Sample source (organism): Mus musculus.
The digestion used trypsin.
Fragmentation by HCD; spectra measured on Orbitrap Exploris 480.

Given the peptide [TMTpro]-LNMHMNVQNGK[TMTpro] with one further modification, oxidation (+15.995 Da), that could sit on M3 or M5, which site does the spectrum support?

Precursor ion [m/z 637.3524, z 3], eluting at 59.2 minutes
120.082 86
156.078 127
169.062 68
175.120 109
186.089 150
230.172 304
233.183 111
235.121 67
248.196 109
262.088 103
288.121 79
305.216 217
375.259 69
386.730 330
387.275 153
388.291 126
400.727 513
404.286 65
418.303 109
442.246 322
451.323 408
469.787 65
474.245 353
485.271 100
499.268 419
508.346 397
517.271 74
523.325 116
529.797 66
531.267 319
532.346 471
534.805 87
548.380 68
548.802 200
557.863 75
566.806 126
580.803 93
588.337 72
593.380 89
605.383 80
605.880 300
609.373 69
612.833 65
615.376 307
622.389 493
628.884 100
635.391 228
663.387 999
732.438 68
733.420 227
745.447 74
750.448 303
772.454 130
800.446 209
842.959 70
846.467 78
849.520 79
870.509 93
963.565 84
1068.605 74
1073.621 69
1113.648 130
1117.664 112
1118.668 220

Assigned site M5: [TMTpro]-LNMHM[Oxidation]NVQNGK[TMTpro]. Looking at b4 2+ at 400.727, b3 at 663.387 and b4 at 800.446, the match is with M5, not with M3.

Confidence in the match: near certain, 99%
What each peak is: b3 at 663.387, b4 2+ at 400.727, y3 at 622.389, b2 at 532.346, y1 at 451.323, y2 at 508.346, b5 2+ at 474.245, b6 2+ at 531.267, y4 at 750.448, a3 at 635.391, y4-NH3 at 733.420, tag ion at 305.216, b4 at 800.446, a4 at 772.454, b1 at 418.303, internal M[Oxidation]N at 262.088, b7 2+ at 580.803, y6 at 963.565, y5 at 849.520, y4-H2O at 732.438